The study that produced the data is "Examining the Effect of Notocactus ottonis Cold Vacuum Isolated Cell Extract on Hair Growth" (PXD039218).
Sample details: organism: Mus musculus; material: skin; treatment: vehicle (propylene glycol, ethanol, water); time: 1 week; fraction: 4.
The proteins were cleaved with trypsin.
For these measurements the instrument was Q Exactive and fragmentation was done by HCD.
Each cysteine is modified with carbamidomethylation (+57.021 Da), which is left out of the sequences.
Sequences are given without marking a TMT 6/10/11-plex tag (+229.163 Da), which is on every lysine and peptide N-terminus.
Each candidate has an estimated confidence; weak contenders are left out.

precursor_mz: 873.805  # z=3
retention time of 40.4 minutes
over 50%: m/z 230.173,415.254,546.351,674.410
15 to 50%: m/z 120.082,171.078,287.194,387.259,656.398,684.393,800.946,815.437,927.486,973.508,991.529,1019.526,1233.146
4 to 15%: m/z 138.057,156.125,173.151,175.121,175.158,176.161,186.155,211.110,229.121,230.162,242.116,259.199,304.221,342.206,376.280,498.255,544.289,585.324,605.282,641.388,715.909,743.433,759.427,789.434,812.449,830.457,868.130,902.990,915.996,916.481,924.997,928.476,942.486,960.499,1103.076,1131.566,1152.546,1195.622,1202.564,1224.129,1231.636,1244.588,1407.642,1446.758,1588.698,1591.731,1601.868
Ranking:
  GQP[+15.9949]GVMGFP[+15.9949]GP[+15.9949]KGNDGAP[+15.9949]GK (75%)
Precursor neutral mass: 2618.393 Da
Marked peaks: [(674.410, "y5"), (230.173, "intact tag"), (546.351, "y3"), (415.254, "b2"), (800.946, "y12++"), (387.259, "a2"), (1019.526, "b8"), (684.393, "b5"), (287.194, "b1"), (973.508, "b15++"), (656.398, "a5"), (120.082, "imm. F"), (171.078, "P[+15.9949]G internal"), (991.529, "a8"), (815.437, "b6"), (789.434, "y6"), (585.324, "b4"), (868.130, "prec-NH3+++"), (715.909, "y10++"), (830.457, "b12++"), (376.280, "y1"), (960.499, "y8"), (1103.076, "y18++"), (641.388, "P[+15.9949]GP[+15.9949]K internal"), (902.990, "y14++"), (812.449, "P[+15.9949]GP[+15.9949]KGN internal"), (259.199, "a1"), (915.996, "b14++"), (242.116, "QP[+15.9949] internal"), (605.282, "P[+15.9949]GVMGF internal"), (942.486, "y8-H2O")]